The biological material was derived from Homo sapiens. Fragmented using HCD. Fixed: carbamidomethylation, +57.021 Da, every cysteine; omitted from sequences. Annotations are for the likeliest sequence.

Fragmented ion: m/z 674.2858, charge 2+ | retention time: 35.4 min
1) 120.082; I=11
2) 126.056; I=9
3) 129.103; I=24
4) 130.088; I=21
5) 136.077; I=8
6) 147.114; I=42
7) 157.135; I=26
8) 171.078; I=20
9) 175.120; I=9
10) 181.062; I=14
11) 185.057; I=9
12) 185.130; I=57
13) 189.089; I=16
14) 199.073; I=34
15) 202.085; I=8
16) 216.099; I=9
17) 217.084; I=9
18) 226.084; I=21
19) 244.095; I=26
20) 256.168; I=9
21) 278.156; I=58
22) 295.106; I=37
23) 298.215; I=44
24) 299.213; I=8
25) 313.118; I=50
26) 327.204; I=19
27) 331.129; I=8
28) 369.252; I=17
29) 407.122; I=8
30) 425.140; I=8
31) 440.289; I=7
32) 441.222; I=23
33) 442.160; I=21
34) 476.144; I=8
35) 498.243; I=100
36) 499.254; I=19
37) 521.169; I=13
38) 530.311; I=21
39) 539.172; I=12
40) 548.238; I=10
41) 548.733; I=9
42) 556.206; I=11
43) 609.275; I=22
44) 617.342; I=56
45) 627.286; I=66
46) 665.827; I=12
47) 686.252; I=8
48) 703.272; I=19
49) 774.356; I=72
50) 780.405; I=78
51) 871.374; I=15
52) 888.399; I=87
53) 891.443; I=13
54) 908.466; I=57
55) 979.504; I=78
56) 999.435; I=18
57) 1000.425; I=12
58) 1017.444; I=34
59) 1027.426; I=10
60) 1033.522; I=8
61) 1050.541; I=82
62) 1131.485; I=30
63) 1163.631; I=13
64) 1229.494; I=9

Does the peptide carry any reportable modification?
No modification to report.

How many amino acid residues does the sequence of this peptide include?
Residue count: 11.

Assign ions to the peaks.
y1 +K: 147.114
y2 +M: 278.156
y3 +Y: 441.222
y4 +G: 498.243
y5 +E: 627.286
y6 +F: 774.356
y7 +N: 888.399
y8 +E: 1017.444
y9 +N: 1131.485
b2 +ES: 217.084
b3 +N: 331.129
y1-H2O: 129.103
y1-NH3: 130.088
y5-H2O: 609.275
y7-NH3: 871.374
y8-H2O: 999.435
y8-NH3: 1000.425
b2-H2O: 199.073
b3-H2O: 313.118
b4-H2O: 442.160
b5-H2O: 556.206
b6-H2O: 703.272
a2: 189.089
int SN: 202.085
int NE-CO: 216.099
int NE-H2O: 226.084
int NE: 244.095
F immonium: 120.082
Y immonium: 136.077

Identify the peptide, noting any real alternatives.
ESNENFEGYMK
Chance of being right: 99%